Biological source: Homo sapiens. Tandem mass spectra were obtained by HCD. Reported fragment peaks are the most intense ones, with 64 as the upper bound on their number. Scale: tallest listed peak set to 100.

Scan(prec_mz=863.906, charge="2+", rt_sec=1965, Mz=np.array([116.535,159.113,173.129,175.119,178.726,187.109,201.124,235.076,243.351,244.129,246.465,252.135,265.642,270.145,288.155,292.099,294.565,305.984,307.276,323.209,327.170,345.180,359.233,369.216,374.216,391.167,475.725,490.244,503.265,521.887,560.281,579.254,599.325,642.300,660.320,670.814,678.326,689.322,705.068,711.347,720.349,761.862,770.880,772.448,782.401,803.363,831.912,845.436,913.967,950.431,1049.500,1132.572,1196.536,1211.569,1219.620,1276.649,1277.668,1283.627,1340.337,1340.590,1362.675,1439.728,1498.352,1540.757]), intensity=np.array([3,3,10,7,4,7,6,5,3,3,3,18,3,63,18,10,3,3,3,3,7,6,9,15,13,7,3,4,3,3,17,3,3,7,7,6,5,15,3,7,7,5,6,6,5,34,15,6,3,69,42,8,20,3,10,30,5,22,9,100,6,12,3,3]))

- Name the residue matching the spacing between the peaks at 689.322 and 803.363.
  Measured gap 114.041 versus residue mass 114.043: a match to asparagine (N).

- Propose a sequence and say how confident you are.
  {"VSTVGSM(+15.99)VFNEGEAQR": 0.99}

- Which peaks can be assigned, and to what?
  {"y1+": 175.119, "y3+": 374.216, "y4+": 503.265, "y5+": 560.281, "y6+": 689.322, "y7+": 803.363, "y8+": 950.431, "y8++": 475.725, "y9+": 1049.500, "y10+": 1196.536, "y11++": 642.300, "y12+": 1340.590, "b2+": 187.109, "b3+": 288.155, "b7+": 678.326, "y14-H2O++": 761.862, "b3-H2O+": 270.145, "b4-H2O+": 369.216, "a2+": 159.113, "parent-CH4SO++": 831.912, "TV-CO internal": 173.129, "TV internal": 201.124, "SM(+15.99) internal": 235.076, "VGS internal": 244.129, "GSM(+15.99) internal": 292.099, "STVG internal": 345.180, "VGSM(+15.99) internal": 391.167}